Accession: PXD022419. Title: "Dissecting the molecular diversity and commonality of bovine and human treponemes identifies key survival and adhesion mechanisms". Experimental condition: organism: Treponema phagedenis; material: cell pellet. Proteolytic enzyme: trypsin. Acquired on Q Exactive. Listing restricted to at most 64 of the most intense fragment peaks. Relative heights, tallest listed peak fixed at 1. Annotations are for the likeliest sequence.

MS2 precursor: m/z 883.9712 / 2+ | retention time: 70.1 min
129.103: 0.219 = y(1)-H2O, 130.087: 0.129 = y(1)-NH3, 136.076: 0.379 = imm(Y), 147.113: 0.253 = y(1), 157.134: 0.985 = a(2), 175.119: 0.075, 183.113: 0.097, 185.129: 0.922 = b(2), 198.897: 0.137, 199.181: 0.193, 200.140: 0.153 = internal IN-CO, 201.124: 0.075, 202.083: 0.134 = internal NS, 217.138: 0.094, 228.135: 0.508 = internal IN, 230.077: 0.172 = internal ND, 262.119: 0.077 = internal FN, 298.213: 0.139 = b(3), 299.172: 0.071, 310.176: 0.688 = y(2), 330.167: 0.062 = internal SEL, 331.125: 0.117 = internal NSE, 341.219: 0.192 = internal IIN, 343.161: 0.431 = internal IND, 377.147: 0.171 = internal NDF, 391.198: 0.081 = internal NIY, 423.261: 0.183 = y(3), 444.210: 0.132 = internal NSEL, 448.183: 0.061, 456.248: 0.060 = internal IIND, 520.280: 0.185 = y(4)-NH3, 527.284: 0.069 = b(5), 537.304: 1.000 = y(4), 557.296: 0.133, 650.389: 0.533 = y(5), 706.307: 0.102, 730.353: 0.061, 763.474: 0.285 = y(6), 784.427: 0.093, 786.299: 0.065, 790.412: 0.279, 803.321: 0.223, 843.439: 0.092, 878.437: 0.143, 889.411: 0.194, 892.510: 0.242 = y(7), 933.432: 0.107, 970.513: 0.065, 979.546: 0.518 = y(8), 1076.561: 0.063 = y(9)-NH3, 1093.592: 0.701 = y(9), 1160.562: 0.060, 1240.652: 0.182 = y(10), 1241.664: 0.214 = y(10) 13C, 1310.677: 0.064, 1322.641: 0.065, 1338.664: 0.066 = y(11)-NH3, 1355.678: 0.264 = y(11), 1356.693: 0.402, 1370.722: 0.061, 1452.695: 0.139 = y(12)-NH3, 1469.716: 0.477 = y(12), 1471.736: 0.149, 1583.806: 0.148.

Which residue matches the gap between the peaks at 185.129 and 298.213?
The difference is 113.084, which corresponds to leucine or isoleucine (L/I), residue mass 113.084.

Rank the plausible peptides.
- AIINDFNSELINIYK (firm, 99%)